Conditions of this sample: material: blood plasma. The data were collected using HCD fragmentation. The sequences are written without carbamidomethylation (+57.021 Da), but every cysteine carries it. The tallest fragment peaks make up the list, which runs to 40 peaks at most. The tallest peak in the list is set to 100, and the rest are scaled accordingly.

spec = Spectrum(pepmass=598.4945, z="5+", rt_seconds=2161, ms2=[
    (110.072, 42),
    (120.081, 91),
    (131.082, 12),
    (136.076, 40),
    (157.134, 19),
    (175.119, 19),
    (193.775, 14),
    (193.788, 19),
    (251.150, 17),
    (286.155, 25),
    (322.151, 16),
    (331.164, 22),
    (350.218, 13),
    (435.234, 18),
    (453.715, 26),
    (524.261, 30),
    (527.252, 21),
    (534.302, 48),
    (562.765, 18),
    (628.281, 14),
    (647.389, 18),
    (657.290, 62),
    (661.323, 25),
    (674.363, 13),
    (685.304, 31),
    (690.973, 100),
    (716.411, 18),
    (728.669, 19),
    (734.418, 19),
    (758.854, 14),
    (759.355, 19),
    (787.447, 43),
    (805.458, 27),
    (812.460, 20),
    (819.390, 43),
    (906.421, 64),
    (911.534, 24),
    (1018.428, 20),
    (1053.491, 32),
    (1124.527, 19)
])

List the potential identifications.
SPHLVLSALTSDNHGATYAFSGTHYWR
Estimated probability: 0.99
Other candidates: none

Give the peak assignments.
110.072 = imm(H) | 120.081 = imm(F) | 136.076 = imm(Y) | 175.119 = y1 | 251.150 = internal-HL | 322.151 = b3 | 331.164 = y4^2 | 350.218 = internal-HLV | 435.234 = b4 | 453.715 = y7^2 | 524.261 = y3 | 527.252 = y8^2 | 534.302 = b5 | 562.765 = y9^2 | 628.281 = y16^3 | 647.389 = b6 | 657.290 = y17^3 | 661.323 = y4 | 690.973 = y18^3 | 716.411 = b7-H2O | 728.669 = y19^3 | 734.418 = b7 | 758.854 = y13^2 | 759.355 = y13^2+i | 787.447 = b8-H2O | 805.458 = b8 | 819.390 = y6 | 906.421 = y7 | 1053.491 = y8 | 1124.527 = y9

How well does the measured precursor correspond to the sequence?
Calculation gives m/z 598.4936, hence an error of +1.6 ppm.

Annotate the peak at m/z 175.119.
Peak at m/z 175.119, assigned y1: the last residue (R), charge 1+.